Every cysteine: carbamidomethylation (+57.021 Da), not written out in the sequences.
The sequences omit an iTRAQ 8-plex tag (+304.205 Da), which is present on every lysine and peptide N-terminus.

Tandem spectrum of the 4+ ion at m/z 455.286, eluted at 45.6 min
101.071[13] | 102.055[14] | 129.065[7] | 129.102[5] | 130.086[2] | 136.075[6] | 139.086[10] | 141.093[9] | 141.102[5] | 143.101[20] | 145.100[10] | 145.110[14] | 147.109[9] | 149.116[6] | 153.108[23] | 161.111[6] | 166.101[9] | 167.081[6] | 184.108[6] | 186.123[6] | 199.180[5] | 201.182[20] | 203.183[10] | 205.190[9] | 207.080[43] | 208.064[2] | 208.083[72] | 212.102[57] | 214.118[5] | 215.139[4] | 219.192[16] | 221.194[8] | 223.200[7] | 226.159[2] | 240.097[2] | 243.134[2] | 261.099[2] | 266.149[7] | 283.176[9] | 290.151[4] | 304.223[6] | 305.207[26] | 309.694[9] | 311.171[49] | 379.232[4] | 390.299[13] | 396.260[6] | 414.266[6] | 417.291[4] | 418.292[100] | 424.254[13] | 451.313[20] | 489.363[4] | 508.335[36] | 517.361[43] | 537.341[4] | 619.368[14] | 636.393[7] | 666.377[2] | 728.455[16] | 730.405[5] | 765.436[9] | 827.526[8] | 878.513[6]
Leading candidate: IVPNVLLEQGK (99%)
Calculated monoisotopic mass: 1817.1236 Da; Matched intensity: 45%; Cleavages seen: 9 of 10; From protein: Citrate synthase (CS, I3RLL2); Location: 294-304; Neutral mass: 1817.115 Da; Residues whose order the peaks leave open: P3-N4
Marked peaks: 101.071 = Q immonium, 102.055 = E immonium, 226.159 = y1++, 305.207 = intact tag, 311.171 = VPN internal, 390.299 = a1, 418.292 = b1, 424.254 = PNVL internal, 451.313 = y1, 489.363 = a2, 508.335 = y2, 517.361 = b2, 619.368 = y3-NH3, 636.393 = y3, 666.377 = PNVLLE internal, 728.455 = b4, 765.436 = y4, 827.526 = b5, 878.513 = y5

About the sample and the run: The proteins were cleaved with trypsin. These spectra were measured on Q Exactive.